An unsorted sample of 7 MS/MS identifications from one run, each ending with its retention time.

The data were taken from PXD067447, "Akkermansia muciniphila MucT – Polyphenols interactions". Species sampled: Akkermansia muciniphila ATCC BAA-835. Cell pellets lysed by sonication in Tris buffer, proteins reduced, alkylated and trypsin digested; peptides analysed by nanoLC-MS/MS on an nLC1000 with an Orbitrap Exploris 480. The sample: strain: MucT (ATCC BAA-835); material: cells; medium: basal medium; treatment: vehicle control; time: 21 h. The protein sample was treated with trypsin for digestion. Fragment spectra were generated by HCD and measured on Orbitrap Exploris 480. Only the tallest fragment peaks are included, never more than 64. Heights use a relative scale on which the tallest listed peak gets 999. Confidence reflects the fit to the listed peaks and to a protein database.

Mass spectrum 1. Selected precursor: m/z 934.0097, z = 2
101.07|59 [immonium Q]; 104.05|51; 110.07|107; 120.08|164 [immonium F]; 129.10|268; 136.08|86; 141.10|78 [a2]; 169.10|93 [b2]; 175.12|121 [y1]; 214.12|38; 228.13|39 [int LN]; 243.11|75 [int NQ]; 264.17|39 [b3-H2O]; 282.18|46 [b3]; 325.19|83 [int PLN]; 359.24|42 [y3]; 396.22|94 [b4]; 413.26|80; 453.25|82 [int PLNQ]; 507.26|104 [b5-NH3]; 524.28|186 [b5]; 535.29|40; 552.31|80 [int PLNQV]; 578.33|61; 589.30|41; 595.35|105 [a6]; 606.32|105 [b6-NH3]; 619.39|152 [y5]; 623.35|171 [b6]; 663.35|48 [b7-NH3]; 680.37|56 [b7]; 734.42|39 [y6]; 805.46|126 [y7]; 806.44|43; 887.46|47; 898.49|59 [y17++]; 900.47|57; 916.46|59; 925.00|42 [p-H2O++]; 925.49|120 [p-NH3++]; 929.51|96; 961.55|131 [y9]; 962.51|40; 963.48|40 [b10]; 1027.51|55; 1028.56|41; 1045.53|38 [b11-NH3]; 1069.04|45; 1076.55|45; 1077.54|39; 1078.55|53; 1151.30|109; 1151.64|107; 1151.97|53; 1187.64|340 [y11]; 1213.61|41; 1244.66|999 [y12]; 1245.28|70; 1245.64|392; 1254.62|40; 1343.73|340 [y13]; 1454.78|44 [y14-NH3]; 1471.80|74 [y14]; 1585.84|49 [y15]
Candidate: APLNQVGPEGVADFLAIR
Assignment confidence: 0.99
RT: 44.2 min

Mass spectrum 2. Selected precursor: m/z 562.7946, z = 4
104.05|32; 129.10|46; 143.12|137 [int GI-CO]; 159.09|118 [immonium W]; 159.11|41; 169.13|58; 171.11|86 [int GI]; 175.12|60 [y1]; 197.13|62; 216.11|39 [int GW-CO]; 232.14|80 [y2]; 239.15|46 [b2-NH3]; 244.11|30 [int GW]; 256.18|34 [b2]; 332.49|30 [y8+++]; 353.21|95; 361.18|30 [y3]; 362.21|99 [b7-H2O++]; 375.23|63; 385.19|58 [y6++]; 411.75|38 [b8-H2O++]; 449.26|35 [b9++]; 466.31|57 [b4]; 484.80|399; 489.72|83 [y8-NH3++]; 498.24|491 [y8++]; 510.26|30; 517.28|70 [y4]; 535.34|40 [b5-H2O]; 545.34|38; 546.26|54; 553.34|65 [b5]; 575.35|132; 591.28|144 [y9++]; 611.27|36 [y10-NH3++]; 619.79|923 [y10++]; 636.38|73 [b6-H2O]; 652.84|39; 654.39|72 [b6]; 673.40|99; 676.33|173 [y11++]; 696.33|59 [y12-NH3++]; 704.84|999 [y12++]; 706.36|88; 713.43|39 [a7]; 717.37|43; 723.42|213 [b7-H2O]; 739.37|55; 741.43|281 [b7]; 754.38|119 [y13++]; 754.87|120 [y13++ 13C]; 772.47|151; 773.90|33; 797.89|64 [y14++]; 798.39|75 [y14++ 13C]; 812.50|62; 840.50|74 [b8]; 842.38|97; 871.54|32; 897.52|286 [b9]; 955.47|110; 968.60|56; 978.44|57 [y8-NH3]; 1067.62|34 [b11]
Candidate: VRPLSTSVGIGWPEHDREGR
Assignment confidence: 0.99
RT: 23.0 min

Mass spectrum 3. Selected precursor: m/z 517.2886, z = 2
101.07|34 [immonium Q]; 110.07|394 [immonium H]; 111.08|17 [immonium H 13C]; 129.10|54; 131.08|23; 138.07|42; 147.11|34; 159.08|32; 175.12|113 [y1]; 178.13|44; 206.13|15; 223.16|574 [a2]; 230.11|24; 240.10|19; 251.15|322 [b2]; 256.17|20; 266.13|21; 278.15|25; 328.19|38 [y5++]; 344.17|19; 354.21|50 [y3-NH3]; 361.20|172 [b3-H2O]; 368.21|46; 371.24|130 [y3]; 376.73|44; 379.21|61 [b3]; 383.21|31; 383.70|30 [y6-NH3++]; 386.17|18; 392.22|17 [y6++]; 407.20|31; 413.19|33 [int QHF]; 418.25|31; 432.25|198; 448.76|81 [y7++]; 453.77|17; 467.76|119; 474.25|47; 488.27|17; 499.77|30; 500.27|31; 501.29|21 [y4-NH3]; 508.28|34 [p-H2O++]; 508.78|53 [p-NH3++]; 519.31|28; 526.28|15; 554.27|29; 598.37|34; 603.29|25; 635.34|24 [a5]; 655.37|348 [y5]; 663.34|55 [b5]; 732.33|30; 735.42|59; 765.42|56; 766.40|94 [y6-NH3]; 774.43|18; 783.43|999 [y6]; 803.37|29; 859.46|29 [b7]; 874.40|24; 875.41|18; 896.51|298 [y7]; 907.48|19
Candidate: HIQHFPVR
Assignment confidence: 0.99
Probable second peptide in the scan: SAAAEEPAMR/2 at m/z 516.74, with b2 159.08, b3 230.11, y4 474.25, y5 603.29, y6 732.33, y7 803.37
RT: 10.4 min

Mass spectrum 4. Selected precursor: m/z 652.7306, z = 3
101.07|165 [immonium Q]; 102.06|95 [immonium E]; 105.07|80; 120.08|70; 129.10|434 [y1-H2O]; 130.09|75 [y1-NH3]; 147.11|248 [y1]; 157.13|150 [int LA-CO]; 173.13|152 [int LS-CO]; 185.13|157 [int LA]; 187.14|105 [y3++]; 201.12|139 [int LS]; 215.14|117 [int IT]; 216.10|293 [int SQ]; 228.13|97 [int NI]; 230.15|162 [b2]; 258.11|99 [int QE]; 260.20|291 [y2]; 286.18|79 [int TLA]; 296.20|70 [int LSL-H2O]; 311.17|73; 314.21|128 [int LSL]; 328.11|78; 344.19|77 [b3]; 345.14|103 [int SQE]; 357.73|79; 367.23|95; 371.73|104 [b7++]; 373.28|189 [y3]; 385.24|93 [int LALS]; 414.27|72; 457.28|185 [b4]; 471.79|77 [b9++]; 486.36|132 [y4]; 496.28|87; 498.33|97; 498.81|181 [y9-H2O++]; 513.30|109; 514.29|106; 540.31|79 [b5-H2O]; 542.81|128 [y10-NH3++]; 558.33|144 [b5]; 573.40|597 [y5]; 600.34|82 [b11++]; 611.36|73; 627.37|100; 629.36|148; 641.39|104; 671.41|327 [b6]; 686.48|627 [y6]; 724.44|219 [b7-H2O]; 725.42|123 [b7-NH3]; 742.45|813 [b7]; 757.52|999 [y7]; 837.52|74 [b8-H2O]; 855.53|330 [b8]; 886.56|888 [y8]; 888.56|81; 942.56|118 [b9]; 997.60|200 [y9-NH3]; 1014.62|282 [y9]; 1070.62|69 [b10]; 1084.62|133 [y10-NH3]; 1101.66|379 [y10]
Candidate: TKNITLALSQEALSLIIK
Assignment confidence: 0.99
RT: 50.8 min

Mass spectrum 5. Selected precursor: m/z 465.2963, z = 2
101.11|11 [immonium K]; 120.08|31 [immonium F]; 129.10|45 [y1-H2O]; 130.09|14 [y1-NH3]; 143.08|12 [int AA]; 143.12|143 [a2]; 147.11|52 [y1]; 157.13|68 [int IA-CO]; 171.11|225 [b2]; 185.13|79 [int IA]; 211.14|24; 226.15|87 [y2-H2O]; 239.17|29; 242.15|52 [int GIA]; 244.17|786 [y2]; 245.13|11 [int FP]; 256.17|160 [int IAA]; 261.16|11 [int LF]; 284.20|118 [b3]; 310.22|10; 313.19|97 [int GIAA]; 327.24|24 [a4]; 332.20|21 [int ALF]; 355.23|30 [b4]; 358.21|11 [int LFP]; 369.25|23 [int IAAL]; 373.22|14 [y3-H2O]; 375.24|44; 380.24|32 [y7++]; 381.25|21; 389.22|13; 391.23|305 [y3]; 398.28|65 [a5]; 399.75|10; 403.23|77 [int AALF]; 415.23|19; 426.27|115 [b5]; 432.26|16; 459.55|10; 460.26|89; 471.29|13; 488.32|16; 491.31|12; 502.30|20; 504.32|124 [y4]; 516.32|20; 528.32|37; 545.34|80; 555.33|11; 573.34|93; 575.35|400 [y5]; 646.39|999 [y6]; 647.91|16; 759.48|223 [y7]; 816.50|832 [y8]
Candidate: LGIAALFPK
Assignment confidence: 0.99
RT: 37.5 min

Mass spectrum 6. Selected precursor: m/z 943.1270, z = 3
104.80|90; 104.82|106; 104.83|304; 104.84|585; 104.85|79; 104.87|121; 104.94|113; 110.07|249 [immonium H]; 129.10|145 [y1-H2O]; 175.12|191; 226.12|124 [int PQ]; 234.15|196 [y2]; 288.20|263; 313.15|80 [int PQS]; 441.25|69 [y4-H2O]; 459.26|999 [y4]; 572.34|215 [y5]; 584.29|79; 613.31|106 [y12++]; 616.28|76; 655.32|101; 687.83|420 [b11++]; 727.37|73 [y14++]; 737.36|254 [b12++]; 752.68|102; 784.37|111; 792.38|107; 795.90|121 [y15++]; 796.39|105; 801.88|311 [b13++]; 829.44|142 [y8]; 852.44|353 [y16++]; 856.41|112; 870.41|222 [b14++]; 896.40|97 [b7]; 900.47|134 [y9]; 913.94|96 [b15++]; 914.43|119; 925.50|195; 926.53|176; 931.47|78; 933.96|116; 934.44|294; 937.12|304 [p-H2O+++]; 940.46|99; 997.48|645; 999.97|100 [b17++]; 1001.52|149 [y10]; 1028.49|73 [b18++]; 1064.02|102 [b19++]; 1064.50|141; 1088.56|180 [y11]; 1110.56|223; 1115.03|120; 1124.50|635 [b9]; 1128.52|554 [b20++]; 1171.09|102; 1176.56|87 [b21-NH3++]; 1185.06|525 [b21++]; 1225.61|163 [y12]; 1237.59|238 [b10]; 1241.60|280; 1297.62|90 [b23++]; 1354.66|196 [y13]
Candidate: SREYSSWLDIHVEHSTAGAELPQSK
Assignment confidence: 0.99
RT: 27.4 min

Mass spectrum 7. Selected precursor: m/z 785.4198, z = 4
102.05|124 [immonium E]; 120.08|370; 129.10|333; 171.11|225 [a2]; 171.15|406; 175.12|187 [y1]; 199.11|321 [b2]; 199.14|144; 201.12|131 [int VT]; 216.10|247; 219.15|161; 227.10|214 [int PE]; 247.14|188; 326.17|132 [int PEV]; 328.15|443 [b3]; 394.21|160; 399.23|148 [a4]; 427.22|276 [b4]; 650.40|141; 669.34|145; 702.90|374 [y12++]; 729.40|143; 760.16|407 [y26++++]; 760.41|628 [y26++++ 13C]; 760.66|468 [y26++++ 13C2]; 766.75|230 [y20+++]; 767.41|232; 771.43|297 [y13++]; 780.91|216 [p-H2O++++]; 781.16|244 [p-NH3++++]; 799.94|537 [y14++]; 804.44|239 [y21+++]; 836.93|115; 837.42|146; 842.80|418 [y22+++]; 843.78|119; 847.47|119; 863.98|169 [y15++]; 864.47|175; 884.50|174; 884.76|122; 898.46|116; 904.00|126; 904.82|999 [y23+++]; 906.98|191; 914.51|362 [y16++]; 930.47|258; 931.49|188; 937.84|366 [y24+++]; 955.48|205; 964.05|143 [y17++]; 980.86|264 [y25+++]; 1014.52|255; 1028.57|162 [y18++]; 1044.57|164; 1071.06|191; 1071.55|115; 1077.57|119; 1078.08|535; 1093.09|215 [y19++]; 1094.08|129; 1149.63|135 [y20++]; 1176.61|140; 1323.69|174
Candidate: TPEVWDILEEVTKGHPVMLNRAPTLHR
Assignment confidence: 0.99
RT: 43.6 min